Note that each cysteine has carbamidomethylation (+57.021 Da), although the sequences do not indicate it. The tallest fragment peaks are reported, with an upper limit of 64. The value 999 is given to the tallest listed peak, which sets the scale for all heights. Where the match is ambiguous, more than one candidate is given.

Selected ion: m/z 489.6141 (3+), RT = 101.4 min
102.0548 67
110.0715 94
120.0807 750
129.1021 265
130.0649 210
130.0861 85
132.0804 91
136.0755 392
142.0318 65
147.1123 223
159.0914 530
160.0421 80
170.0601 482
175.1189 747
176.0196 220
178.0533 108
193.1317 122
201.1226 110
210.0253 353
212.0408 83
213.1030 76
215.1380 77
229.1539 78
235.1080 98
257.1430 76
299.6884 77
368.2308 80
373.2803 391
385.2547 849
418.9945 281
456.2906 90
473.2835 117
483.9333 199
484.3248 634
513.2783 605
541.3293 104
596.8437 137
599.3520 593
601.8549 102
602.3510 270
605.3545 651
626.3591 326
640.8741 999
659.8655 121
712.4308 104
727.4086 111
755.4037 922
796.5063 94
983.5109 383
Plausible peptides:
1. LRQDLELDVPLR (confidence 0.99)
Modifications: none; Calculated mass: 1465.8253 Da; Organism: Pseudomonas aeruginosa; Measured neutral mass: 1465.820 Da; Order not shown by the fragments: L1-D4, P10-L11
What each peak is:
* 102.0548 = imm(E)
* 175.1189 = y1
* 193.1317 = y3^2
* 257.1430 = b4^2
* 368.2308 = y3-17
* 385.2547 = y3
* 484.3248 = y4
* 513.2783 = b4
* 599.3520 = y5
* 626.3591 = b5
* 712.4308 = y6
* 727.4086 = a6
* 755.4037 = b6
* 983.5109 = b8

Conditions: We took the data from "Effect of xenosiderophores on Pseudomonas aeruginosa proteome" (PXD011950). Source species: Pseudomonas aeruginosa PAO1. Experimental condition: strain: PAO1; material: cell lysate; medium: iron-starvation medium. Protease for the digest: trypsin. The instrument was Q Exactive.